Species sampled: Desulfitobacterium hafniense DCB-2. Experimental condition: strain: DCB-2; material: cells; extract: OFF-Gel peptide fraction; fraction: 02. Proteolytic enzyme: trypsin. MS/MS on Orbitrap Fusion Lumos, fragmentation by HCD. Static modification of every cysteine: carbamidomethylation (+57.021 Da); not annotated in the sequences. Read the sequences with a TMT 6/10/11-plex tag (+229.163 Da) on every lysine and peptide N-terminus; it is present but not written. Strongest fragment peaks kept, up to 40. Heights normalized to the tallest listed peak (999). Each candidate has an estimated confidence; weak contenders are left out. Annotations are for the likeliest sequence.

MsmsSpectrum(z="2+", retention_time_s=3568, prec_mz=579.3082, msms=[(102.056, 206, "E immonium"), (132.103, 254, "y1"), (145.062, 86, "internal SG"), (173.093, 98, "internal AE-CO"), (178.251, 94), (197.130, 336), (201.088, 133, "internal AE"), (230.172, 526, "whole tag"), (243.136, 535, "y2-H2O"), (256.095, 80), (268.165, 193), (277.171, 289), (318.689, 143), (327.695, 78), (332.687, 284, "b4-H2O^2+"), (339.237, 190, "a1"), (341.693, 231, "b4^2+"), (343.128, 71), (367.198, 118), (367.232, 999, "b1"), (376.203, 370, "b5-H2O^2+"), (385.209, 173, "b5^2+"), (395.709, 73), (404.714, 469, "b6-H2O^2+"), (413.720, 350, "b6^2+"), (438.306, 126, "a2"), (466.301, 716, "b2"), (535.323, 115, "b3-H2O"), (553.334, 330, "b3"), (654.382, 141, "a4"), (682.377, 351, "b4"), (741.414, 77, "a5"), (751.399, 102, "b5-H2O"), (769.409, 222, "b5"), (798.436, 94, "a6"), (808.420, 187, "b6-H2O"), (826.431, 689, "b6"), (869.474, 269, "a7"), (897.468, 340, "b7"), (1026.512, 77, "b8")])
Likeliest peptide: HVSESGAEL (near certain, 99%)
Modifications: only the fixed ones; Precursor mass error: +7.9 ppm; From protein: Sulfite reductase, dissimilatory-type beta subunit (Dhaf_0253, B8G0Q2); Peptide ends: one end was not made by the enzyme